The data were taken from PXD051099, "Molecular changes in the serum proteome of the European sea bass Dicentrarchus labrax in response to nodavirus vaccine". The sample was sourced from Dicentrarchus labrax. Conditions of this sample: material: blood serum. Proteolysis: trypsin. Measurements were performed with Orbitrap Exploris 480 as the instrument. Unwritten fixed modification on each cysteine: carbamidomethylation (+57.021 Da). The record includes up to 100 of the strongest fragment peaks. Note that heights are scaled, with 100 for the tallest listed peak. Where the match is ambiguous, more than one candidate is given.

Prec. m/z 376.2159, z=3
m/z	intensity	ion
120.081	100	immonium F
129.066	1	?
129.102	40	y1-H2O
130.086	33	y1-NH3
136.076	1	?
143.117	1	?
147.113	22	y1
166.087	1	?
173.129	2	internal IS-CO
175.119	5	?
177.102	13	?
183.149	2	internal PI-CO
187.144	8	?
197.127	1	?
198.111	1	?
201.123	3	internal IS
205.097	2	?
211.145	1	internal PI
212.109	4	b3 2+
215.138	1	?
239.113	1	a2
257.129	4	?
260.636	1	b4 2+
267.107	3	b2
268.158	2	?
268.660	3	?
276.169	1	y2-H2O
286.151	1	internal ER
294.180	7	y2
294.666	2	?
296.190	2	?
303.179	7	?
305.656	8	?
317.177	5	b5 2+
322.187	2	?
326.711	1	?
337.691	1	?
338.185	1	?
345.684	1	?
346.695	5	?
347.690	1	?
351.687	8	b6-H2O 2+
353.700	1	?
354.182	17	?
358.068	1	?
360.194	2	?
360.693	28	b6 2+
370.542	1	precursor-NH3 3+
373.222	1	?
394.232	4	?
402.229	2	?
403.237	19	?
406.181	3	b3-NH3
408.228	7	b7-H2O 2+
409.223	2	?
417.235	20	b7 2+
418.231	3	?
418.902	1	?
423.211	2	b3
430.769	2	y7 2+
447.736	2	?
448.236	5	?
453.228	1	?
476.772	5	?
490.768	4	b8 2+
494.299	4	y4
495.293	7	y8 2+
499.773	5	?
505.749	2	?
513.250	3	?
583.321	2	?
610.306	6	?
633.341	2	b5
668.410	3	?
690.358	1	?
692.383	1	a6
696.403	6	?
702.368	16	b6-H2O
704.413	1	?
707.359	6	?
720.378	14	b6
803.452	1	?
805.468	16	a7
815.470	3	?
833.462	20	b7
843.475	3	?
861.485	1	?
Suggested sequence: HERPISLFK, probability 0.99
Molecular formula: C52H83N15O13 | Explained intensity: 67% | Cleavages seen: 8 of 8 | Neutral mass: 1125.626 Da | Cleavage: one end was not made by the enzyme